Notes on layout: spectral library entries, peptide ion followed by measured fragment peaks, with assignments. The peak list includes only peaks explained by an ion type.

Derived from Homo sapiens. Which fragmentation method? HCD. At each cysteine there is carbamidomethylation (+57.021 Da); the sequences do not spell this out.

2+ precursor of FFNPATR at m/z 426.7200
120.082	100	imm(F)
158.094	1	y1-NH3+
175.120	10	y1+
212.104	2	internal NP
222.633	7	y4++
259.143	2	y2-NH3+
262.120	6	internal FN
267.151	62	a2+
271.142	1	y5-NH3++
276.169	3	y2+
295.146	18	b2+
347.205	4	y3+
409.186	3	b3+
444.259	78	y4+
540.293	4	y5-H2O+
541.278	9	y5-NH3+
558.303	88	y5+
705.372	23	y6+
Posterior probability: 0.90

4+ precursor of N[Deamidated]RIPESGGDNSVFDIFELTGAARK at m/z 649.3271
215.138	13	internal LT
230.076	26	internal DN
263.102	29	internal FD
272.134	38	b2+
357.224	13	a3+
362.170	13	internal VFD
376.186	27	internal FDI
385.219	75	b3+
502.307	70	y5+
553.320	28	y10++
555.742	13	b11-H2O++
564.748	15	b11++
603.356	71	y6+
611.312	66	b5+
684.366	56	y12++
684.868	72	y12++ isotope
698.344	40	b6+
716.437	58	y7+
755.368	30	b7+
812.387	34	b8+
845.481	66	y8+
927.414	54	b9+
992.548	100	y9+
1105.627	33	y10+
1220.656	33	y11+
1367.722	27	y12+
1368.734	28	y12+ isotope
Posterior probability: 0.99

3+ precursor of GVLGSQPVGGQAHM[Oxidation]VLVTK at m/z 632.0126
129.102	54	a2+
130.086	8	y1-NH3+
147.113	16	y1+
157.097	20	b2+
169.133	17	internal PV-CO
171.113	13	internal LG
197.128	9	internal PV
201.123	15	internal VT
216.098	12	internal SQ
230.149	9	y2-H2O+
248.161	32	y2+
258.144	10	internal LGS
270.181	8	b3+
327.201	11	b4+
347.228	10	y3+
460.314	10	y4+
546.811	10	y11-CH4SO++
578.812	22	y11++
628.344	11	y12++
644.873	37	y13-CH4SO++
668.364	7	y13-NH3++
676.872	100	y13++
732.389	16	y14-NH3++
780.924	6	y16-CH4SO++
812.932	14	y16++
1092.619	10	y11-CH4SO+
1156.619	18	y11+
1288.731	9	y13-CH4SO+
1352.737	11	y13+
Posterior probability: 0.99

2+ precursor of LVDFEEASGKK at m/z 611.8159
120.081	6	imm(F)
129.102	13	y1-H2O+
147.112	4	y1+
185.164	100	a2+
186.123	4	internal GK
213.159	28	b2+
235.107	15	internal DF-CO
263.101	3	internal DF
277.114	4	internal FE
328.185	19	b3+
332.225	4	y3+
419.259	6	y4+
490.297	16	y5+
505.740	13	y9++
555.273	6	y10++
619.338	22	y6+
748.377	20	y7+
895.454	25	y8+
993.452	5	y9-NH3+
1010.474	83	y9+
Posterior probability: 0.99